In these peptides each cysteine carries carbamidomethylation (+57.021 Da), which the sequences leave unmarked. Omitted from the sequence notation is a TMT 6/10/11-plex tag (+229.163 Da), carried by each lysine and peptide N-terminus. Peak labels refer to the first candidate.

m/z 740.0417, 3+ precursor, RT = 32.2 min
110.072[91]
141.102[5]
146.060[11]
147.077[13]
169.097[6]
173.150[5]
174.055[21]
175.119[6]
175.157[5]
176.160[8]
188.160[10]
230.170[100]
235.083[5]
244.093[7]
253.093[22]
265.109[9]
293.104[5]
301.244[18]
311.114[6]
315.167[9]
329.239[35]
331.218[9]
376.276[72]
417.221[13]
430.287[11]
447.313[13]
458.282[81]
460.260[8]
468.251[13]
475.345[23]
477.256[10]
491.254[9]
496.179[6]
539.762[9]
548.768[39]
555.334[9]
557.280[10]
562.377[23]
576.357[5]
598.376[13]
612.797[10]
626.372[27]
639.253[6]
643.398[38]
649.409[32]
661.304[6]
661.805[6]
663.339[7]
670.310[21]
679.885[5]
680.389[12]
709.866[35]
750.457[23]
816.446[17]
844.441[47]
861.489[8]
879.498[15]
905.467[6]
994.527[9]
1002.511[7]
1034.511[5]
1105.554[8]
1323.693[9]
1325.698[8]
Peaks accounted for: [(376.28, "y1 +K"), (475.35, "y2 +V"), (562.38, "y3 +S"), (649.41, "y4 +S"), (750.46, "y5 +T"), (879.50, "y6 +E"), (994.53, "y7 +D"), (329.24, "b1 +V"), (458.28, "b2 +E"), (555.33, "b3 +P"), (626.37, "b4 +A"), (844.44, "b5 +W(diox)"), (491.25, "b6^2 +H"), (548.77, "b7^2 +D"), (612.80, "b8^2 +Q"), (670.31, "b9^2 +D"), (861.49, "y6-18"), (1105.55, "y8-17"), (539.76, "b7-18^2"), (661.30, "b9-18^2"), (301.24, "a1"), (430.29, "a2"), (598.38, "a4"), (816.45, "a5"), (141.10, "internal-PA-28"), (169.10, "internal-PA"), (244.09, "internal-DQ"), (253.09, "internal-HD"), (496.18, "internal-HDQD"), (639.25, "internal-PAW(diox)HD"), (110.07, "immonium H"), (230.17, "whole tag"), (661.81, "b9-18^2 iso1")]
Matches:
  VEPAW(diox)HDQDETSSVK (0.90)
PTMs: dioxidation on W5
Calculated mass: 2217.0955 Da
Intensity explained: 71%
Bonds covered: 14 of 14
Order not shown by the fragments: none

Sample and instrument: Derived from Mus musculus. Recorded for this sample: strain: C57BL/6 background; material: tibialis anterior muscle; health: mixed: healthy and Duchenne muscular dystrophy models; time: 16 weeks of age; multiplexed genotypes: wild type, mdx, mdx52 (3 mice each); fraction: IEF fraction 34. Protein digestion was performed with trypsin. Which instrument and fragmentation? Q Exactive and HCD.